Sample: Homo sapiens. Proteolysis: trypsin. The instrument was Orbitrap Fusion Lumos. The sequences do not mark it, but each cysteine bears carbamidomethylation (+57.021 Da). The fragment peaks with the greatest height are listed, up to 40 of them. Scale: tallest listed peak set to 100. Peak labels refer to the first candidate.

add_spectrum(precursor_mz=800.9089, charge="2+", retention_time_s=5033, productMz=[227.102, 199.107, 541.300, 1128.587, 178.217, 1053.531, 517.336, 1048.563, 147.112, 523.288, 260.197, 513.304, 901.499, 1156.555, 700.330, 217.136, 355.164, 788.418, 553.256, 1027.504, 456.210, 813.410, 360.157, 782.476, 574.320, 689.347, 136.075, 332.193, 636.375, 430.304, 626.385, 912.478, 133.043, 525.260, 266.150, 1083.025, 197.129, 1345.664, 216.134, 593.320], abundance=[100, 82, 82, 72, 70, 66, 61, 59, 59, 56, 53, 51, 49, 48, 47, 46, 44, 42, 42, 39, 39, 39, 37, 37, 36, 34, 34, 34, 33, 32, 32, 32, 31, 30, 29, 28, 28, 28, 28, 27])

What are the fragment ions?
- 133.04: Imm-C(cam)
- 147.11: y1
- 332.19: y3
- 525.26: a5
- 553.26: b5
- 574.32: y5
- 593.32: y10(2+)
- 689.35: y6
- 700.33: b6
- 788.42: y7
- 813.41: b7
- 901.50: y8
- 912.48: b8
- 1027.50: b9
- 1048.56: y9
- 1156.56: b10
- 1345.66: y11

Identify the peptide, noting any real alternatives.
- AALCHFIVDELNAK, probability 0.99